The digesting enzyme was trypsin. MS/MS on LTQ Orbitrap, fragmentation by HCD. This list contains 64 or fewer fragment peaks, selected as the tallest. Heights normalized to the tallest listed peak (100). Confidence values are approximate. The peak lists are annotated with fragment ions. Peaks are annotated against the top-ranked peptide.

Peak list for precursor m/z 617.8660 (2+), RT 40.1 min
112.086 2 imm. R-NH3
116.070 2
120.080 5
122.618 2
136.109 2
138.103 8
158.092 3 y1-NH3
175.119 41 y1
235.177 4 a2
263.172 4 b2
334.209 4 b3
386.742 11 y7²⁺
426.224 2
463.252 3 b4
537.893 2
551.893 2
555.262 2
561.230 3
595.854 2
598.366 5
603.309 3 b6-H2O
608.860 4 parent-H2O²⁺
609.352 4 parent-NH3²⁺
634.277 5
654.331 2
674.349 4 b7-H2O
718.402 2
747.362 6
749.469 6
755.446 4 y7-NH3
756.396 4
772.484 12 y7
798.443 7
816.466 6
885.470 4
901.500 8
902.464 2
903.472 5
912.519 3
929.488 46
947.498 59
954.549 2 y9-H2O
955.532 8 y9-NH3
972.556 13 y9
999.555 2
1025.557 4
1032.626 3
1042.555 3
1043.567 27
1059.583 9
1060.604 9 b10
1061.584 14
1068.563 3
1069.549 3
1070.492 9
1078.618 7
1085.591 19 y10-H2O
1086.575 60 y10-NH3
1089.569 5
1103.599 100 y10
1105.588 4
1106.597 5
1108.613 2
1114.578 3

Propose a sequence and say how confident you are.
#1 (me2+4)-VMAEGTAVLRR (confidence 0.90)

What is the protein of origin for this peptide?
MOB-like protein phocein (Mob4, Q6PEB6), residues 2 to 12.

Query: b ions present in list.
b2, b3, b4 and b10.

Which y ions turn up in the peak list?
y1, y7, y9 and y10.